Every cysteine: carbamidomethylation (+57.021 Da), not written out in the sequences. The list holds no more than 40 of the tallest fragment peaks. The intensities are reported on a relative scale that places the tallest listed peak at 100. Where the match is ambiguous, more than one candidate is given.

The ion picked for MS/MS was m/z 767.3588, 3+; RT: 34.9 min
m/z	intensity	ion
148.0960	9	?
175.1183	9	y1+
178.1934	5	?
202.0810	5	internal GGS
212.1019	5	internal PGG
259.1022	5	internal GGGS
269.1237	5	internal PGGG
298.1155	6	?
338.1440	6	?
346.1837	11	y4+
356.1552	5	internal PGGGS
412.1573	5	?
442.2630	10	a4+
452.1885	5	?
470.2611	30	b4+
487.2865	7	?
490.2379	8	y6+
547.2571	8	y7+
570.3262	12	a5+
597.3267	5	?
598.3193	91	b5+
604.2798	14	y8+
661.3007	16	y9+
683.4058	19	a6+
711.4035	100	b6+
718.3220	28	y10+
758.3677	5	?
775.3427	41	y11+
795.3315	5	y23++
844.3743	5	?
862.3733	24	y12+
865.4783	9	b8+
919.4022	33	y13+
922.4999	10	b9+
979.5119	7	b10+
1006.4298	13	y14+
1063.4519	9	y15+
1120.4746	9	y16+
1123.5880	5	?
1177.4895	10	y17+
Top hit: AAEK[+70.0419]QIPGGGSGGGGSGSGGGGGGSGGGR 0.90
Monoisotopic mass: 2299.0537 Da
Intensity explained: 90%
Cleavages seen: 20 of 28
Protein match: Signal recognition particle subunit SRP68 (Srp68, Q8BMA6)
Residues: 2-30
Organism: Mus musculus

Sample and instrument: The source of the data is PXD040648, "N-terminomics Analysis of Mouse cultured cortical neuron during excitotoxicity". Organism: Mus musculus. The proteins had been digested by trypsin. The fragmentation method was HCD, and the measurements were made on LTQ Orbitrap.